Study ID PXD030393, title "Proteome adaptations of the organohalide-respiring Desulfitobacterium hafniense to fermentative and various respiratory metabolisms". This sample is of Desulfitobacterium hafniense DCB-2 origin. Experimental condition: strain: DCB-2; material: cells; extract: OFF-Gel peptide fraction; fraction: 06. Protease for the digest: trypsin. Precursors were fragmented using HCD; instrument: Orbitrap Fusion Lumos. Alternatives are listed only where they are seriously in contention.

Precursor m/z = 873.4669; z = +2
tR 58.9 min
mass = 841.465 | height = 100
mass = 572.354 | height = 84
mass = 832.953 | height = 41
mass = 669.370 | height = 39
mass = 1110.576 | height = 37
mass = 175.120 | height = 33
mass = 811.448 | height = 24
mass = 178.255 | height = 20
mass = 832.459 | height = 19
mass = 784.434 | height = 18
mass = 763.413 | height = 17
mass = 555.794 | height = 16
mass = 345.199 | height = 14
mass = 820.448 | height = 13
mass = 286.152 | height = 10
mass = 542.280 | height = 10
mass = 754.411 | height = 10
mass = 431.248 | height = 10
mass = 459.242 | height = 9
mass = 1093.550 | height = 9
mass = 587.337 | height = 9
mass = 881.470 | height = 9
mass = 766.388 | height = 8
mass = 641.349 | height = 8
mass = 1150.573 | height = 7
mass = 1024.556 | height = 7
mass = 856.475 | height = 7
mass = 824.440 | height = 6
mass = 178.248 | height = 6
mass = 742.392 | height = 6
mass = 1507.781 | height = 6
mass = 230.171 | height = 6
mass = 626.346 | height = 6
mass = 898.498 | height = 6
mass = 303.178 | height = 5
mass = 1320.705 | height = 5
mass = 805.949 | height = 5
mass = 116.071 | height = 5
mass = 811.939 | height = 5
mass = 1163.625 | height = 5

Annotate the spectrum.
175.120 -> y1+; 303.178 -> y2+; 572.354 -> y5+; 784.434 -> y7+; 345.199 -> b1+; 459.242 -> b2+; 286.152 -> y2-NH3+; 669.370 -> y6-H2O+; 1024.556 -> y9-NH3+; 542.280 -> b3-CH4SO+; 641.349 -> b4-CH4SO+; 742.392 -> b5-CH4SO+; 898.498 -> b6-CH4SO+; 1110.576 -> b8-CH4SO+; 431.248 -> a2+; 841.465 -> prec-CH4SO++; 230.171 -> cleaved tag

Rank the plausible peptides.
(+229.16)-DNM(+15.99)VTRPDGLVQR
P(correct): 99%

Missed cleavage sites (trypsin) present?
No missed sites.